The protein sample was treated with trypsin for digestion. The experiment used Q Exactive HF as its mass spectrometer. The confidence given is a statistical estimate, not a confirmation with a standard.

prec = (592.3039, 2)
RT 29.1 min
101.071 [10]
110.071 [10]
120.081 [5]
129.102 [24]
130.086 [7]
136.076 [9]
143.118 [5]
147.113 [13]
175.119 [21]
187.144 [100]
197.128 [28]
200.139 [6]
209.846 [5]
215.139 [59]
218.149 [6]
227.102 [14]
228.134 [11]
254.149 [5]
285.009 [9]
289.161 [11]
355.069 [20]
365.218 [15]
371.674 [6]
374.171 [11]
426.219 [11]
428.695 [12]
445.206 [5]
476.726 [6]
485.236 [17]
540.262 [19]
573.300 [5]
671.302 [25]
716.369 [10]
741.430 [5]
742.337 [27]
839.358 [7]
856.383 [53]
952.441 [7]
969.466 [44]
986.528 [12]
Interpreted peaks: [(175.119, "y1"), (289.161, "y3"), (426.219, "y4"), (540.262, "y5"), (671.302, "y6"), (742.337, "y7"), (371.674, "y7++"), (856.383, "y8"), (428.695, "y8++"), (969.466, "y9"), (485.236, "y9++"), (215.139, "b2"), (839.358, "y8-NH3"), (952.441, "y9-NH3"), (476.726, "y9-NH3++"), (197.128, "b2-H2O"), (187.144, "a2"), (200.139, "int(LN-CO)"), (228.134, "int(LN)"), (110.071, "H immonium")]
Peptide call: TLLNAMNHGGR (almost certain)
Modifications: none; Precursor error: +0.4 ppm; Backbone bonds with an ion: 8 of 10; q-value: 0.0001; Residues whose order the peaks leave open: T1-L2